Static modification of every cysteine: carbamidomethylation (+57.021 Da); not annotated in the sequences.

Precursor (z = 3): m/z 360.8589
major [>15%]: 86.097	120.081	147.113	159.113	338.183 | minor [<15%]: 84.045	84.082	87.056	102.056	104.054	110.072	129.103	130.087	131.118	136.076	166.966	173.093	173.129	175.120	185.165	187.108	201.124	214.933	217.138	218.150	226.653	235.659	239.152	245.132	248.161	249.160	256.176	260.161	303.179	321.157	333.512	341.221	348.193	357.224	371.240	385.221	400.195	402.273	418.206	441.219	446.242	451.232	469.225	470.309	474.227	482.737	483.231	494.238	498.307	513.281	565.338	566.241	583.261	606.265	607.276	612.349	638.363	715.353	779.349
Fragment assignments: y1 +R = 175.120 | y2 +Y = 338.183 | y3 +M = 469.225 | y4 +N = 583.261 | b2 +VR = 256.176 | b3 +E = 385.221 | b4 +L = 498.307 | b5 +N = 612.349 | y2-NH3 = 321.157 | y4-NH3 = 566.241 | y7-NH3^2+ = 482.737 | b2-NH3 = 239.152 | a3 = 357.224 | a4 = 470.309 | RELN internal = 513.281 | immonium E-H2O = 84.045 | immonium L/I = 86.097 | immonium N = 87.056 | immonium E = 102.056 | immonium M = 104.054 | immonium Y = 136.076
ID: VRELNMYR
Confidence: 0.99
Not ruled out: nothing close
PTMs: none; Precursor error: +0.3 ppm; Bond coverage: 6 of 7; Protein: Aldehyde oxidase 3 (Aox3, G3X982); Taxon: Mus musculus; Measured neutral mass: 1079.555 Da; Order not fixed by the main ion series: V1-R2

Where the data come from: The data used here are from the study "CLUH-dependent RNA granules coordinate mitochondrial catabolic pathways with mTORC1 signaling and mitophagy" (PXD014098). In terms of species, the sample is from Mus musculus. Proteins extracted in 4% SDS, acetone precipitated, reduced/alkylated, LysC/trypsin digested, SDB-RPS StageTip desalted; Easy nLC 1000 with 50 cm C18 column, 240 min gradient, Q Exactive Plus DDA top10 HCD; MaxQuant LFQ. Sample details: material: primary hepatocytes; genotype: liver-specific Cluh knockout. Protease used: trypsin. Ions fragmented via HCD.